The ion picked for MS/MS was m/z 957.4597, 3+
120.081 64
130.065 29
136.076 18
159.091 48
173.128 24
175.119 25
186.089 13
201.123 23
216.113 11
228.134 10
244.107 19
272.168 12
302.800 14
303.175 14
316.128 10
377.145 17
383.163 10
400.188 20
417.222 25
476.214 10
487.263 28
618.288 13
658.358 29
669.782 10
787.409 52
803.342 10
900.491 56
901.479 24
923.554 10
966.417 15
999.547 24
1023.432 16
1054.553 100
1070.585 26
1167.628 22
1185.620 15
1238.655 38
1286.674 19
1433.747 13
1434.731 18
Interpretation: GQAHSHANYGWEVFTDAVIEQINQR
Assignment confidence: 0.99
Alternative assignments: none in contention
PTMs: none | Chemical formula: C126H184N38O40 | Monoisotopic mass: 2869.3532 Da | Error: +1.4 ppm | Share of listed intensity explained: 61% | Bond coverage: 16 of 24 | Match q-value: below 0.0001 | Species: Proteus mirabilis | Neutral mass: 2869.357 Da | Residues the ladder does not order: G1-Q2, A3-N8, W11-E12, Q21-I22
Peaks accounted for: {"immonium F": 120.08, "y7": 900.49, "y6": 787.41, "immonium W": 159.09, "y5": 658.36, "y9": 1070.59, "y3": 417.22, "y1": 175.12, "y8": 999.55, "y10-H2O": 1167.63, "y3-NH3": 400.19, "internal-GW": 244.11, "y11": 1286.67, "immonium Y": 136.08, "b10": 1023.43, "y10": 1185.62, "b9": 966.42, "y2": 303.18, "y12": 1433.75, "b2": 186.09, "internal-GW-CO": 216.11, "internal-WE": 316.13, "b8": 803.34, "b12 2+": 669.78, "internal-IN": 228.13}

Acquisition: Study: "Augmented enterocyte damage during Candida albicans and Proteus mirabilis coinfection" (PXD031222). Species in the dataset: Candida albicans and Proteus mirabilis HI4320. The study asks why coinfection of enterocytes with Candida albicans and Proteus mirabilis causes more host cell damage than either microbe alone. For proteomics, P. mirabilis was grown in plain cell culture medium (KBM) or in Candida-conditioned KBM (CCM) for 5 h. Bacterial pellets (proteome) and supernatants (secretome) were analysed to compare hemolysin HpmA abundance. Sample conditions: strain: HI4320; medium: KBM cell culture medium; treatment: none (unconditioned medium); time: 5 h. Digestion of the proteins employed trypsin. Instrument | Q Exactive HF.